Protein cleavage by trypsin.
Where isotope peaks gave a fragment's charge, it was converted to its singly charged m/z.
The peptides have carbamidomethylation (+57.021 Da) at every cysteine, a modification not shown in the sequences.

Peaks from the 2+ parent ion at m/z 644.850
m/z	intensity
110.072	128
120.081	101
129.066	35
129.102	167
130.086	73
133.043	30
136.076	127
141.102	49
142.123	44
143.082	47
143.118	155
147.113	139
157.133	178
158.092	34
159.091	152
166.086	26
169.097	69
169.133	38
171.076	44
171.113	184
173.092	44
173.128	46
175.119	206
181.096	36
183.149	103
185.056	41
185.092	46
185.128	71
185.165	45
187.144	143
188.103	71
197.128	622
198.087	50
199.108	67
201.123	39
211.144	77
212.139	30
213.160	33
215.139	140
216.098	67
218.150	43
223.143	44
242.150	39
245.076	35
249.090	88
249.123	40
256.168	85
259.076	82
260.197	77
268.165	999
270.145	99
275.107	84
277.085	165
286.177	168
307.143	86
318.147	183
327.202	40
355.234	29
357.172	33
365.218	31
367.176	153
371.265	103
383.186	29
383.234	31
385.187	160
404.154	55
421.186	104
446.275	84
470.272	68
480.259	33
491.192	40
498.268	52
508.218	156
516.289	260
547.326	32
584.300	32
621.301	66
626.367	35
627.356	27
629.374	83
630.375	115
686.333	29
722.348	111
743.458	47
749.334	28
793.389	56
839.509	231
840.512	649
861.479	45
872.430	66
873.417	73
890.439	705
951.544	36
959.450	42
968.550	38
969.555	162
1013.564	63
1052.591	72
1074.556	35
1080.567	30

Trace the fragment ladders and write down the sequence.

Precursor m/z 644.850 at 2+ works out to 1287.685 Da neutral mass.

y series from the C-terminal end, starting value H2O + H+ (19.018):
y1 147.113: +128.095 = K
y2 307.143: +160.030 = C(+57.02)
y3 421.186: +114.043 = N
y4 508.218: +87.032 = S
y5 621.301: +113.083 = L/I
y6 722.348: +101.047 = T
y7 793.389: +71.041 = A
y8 890.439: +97.050 = P
y10 1074.556: +184.117 = a gap that fits A + L/I (order open)
Gap from the last y ion to MH+: 214.14 = a gap that fits L/I + T (order open)

b fragments, read from the N-terminus, starting with one proton (1.007):
b2 215.139: +214.132 = a gap that fits L/I + T (order open)
b3 286.177: +71.038 = A

Given the precursor mass, the b ion at 286.177 and the y ion at 890.439 break bonds that are 113.08 apart: L/I

These singly charged ions give only part of the sequence: [214.132 Da]ALPATLSNCK. Leu and Ile weigh the same, so both are written L.

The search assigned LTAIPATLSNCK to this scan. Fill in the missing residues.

LT accounts for the 214.132 gap (calc. 214.132).
Whole peptide: calculated 1287.686 Da, measured 1287.685.

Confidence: very strong
Assignments:
147.113  y1
307.143  y2
421.186  y3
508.218  y4
621.301  y5
722.348  y6
793.389  y7
890.439  y8
1074.556  y10
215.139  b2
286.177  b3
129.102  y1-H2O
130.086  y1-NH3
491.192  y4-NH3
872.430  y8-H2O
873.417  y8-NH3
197.128  b2-H2O
268.165  b3-H2O
187.144  a2
270.145  internal PAT
584.300  internal PATLSN
133.043  immonium C(cam)